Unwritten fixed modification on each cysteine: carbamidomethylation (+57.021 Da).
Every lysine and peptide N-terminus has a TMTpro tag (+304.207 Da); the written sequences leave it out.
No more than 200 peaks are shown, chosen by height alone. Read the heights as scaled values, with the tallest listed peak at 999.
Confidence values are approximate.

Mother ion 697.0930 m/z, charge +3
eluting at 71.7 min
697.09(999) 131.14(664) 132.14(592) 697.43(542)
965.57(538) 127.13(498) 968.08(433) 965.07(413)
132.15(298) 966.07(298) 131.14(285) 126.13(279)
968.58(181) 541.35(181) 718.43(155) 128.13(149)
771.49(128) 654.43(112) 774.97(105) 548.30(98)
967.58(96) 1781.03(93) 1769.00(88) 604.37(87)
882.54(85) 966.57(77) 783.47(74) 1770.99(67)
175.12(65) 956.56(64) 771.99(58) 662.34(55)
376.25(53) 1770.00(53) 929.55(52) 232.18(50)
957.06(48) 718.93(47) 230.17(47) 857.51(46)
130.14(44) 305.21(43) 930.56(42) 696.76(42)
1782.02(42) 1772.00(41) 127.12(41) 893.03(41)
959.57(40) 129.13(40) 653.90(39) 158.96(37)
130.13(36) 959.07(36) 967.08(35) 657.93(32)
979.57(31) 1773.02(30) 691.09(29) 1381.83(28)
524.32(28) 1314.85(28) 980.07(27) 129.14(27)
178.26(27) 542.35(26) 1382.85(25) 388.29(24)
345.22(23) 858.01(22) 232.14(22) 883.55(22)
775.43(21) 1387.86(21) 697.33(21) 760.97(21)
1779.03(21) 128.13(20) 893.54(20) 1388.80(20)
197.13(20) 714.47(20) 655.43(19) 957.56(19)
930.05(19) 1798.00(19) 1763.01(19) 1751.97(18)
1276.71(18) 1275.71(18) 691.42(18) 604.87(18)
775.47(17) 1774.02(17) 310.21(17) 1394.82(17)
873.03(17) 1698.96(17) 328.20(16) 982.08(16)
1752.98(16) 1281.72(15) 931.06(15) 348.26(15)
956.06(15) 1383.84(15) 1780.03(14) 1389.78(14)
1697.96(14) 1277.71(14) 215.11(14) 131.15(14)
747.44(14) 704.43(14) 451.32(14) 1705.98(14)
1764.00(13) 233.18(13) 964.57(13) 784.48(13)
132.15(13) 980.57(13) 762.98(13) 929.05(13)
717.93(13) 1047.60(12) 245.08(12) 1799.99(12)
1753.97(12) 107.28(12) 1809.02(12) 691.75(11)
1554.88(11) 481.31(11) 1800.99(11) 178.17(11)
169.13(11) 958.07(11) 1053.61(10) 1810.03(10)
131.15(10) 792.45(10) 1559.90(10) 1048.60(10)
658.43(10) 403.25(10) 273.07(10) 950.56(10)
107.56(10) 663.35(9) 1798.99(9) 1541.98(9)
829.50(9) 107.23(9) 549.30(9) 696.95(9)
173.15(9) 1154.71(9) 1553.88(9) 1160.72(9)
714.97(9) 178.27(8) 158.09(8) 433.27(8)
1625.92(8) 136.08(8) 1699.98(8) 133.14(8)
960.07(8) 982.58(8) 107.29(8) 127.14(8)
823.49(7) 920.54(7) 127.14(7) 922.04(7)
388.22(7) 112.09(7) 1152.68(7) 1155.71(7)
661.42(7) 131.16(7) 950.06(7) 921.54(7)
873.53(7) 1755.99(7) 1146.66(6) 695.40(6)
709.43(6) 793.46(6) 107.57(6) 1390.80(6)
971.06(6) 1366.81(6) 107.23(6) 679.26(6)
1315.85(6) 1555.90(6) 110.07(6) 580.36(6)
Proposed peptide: AGDNIKVEIPVLGR
Confidence: confident
Other possibilities: none
Monoisotopic mass: 2088.2552 Da | Cleavages seen: 13 of 13 | Protein match: Titin (Ttn, A2ASS6) | Residues: 22868-22881 | Observed mass: 2088.257 Da | Order not shown by the fragments: none
What each peak is: R-NH3 immonium at 112.09; tag reporter at 126.13; tag reporter at 127.12; tag reporter at 127.13; tag reporter at 127.14; tag reporter at 127.14; tag reporter at 128.13; tag reporter at 128.13; tag reporter at 129.13; tag reporter at 129.14; tag reporter at 130.13; tag reporter at 130.14; tag reporter at 131.14; tag reporter at 131.14; tag reporter at 131.15; tag reporter at 132.14; tag reporter at 132.15; tag reporter at 132.15; tag reporter at 133.14; y(1)-NH3 at 158.09; y(1) at 175.12; y(2)-NH3 at 215.11; y(2) at 232.14; whole tag at 305.21; int. IPV at 310.21; y(3)-NH3 at 328.20; y(3) at 345.22; a(1) at 348.26; b(1) at 376.25; b(2) at 433.27; y(5)-NH3 at 524.32; y(5) at 541.35; y(5) isotope at 542.35; b(3) at 548.30; b(3) isotope at 549.30; b(6)++ at 604.37; b(6)++ isotope at 604.87; b(7)++ at 653.90; y(6) at 654.43; y(6) isotope at 655.43; y(9)++ at 657.93; y(9)++ isotope at 658.43; int. KVE at 661.42; b(4) at 662.34; b(4) isotope at 663.35; parent-H2O+++ at 691.09; parent-H2O+++ isotope at 691.42; parent-H2O+++ 2nd isotope at 691.75; parent+++ at 697.09; parent+++ isotope at 697.43; y(10)++ at 714.47; y(10)++ isotope at 714.97; b(8)++ at 718.43; b(8)++ isotope at 718.93; a(5) at 747.44; y(11)-NH3++ at 762.98; y(11)++ at 771.49; y(11)++ isotope at 771.99; b(9)++ at 774.97; b(5) at 775.43; b(9)++ isotope at 775.47; y(7) at 783.47; y(7) isotope at 784.48; b(10)++ at 823.49; y(13)++ at 857.51; y(13)++ isotope at 858.01; b(11)++ at 873.03; b(11)++ isotope at 873.53; y(8) at 882.54; y(8) isotope at 883.55; y(9) at 1314.85; y(9) isotope at 1315.85; y(11) at 1541.98

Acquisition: Sample organism: Mus musculus. Conditions of this sample: material: heart. Cleavage enzyme: trypsin. MS/MS on Orbitrap Fusion Lumos, fragmentation by HCD.